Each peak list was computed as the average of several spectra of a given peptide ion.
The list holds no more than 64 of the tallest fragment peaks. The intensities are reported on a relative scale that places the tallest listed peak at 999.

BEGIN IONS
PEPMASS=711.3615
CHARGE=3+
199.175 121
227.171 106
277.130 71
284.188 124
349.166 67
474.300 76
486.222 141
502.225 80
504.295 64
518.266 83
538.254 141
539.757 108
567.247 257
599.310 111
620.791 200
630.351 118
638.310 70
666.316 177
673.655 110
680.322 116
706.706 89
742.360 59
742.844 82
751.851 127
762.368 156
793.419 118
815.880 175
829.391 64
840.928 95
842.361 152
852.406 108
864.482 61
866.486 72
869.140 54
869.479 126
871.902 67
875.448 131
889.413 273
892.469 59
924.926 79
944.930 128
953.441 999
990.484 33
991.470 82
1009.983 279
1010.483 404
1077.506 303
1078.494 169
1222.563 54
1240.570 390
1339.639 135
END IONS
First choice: ILGAFQYVYSDIYLHSDK
Reliability: secure
Formula: C101H146N22O29 | Explained intensity: 72% | Order not fixed by the main ion series: S16-K18
Matched peaks: 199.175: a2, 227.171: b2, 284.188: b3, 349.166: y3, 486.222: y4, 538.254: internal FQYV, 599.310: y5, 620.791: y10++, 630.351: b6, 673.655: y17+++, 742.844: y12-H2O++, 751.851: y12++, 762.368: y6, 793.419: b7, 815.880: y13++, 864.482: a8, 875.448: y7, 889.413: y14++, 892.469: b8, 924.926: y15++, 944.930: y16-NH3++, 953.441: y16++, 990.484: y8, 1009.983: y17++, 1010.483: y17++ M+1, 1077.506: y9, 1078.494: y9 M+1, 1222.563: y10-H2O, 1240.570: y10, 1339.639: y11

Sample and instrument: The origin of the sample is Zea mays. Fragmentation used: CID.